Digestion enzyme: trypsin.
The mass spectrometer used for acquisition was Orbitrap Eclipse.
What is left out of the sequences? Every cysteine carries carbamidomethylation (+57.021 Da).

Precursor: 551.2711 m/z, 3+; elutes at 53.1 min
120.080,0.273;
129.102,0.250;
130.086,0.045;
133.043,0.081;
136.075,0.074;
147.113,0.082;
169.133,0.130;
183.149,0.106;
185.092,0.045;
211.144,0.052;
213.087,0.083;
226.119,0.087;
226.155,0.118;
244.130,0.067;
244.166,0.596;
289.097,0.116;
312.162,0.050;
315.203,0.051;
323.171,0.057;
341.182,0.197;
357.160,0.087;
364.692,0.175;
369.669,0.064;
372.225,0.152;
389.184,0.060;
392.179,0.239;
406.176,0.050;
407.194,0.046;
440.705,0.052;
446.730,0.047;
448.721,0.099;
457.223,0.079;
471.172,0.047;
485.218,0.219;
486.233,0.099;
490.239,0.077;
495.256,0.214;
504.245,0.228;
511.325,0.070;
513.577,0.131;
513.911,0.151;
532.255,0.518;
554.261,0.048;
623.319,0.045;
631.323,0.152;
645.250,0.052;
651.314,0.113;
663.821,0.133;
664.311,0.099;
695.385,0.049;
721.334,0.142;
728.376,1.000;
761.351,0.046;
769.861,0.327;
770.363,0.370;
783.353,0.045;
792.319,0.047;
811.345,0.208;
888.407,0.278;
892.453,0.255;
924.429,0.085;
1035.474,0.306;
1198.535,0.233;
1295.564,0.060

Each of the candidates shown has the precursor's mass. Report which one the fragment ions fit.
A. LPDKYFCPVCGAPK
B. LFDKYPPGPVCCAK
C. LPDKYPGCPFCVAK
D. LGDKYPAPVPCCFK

Which one? A, LPDKYFCPVCGAPK. Counting the matched b and y ions gives 16 for A, 3 for B, 7 for C and 2 for D.

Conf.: high, 99%
Peak assignments:
728.376	y7
244.166	y2
532.255	y5
770.363	y13^2+ iso1
769.861	y13^2+
1035.474	y9
888.407	y8
120.080	imm. F
129.102	y1-H2O
1198.535	y10
504.245	int. PDKY
485.218	int. PVCGA
811.345	int. PDKYFC
341.182	int. PDK
364.692	y7^2+
372.225	y4
631.323	y6
513.911	y13^3+ iso1
721.334	y12^2+
663.821	y11^2+
513.577	y13^3+
226.155	y2-H2O
289.097	int. CGA
651.314	int. PDKYF
183.149	a2
357.160	int. CPV
226.119	int. GAP
924.429	b7
213.087	int. PD
147.113	y1
133.043	imm. C(cam)
136.075	imm. Y
244.130	int. DK
211.144	b2
315.203	y3
554.261	int. DKYF
471.172	int. YFC
761.351	y13-NH3^2+
407.194	int. DKY
185.092	int. PD-CO
130.086	y1-NH3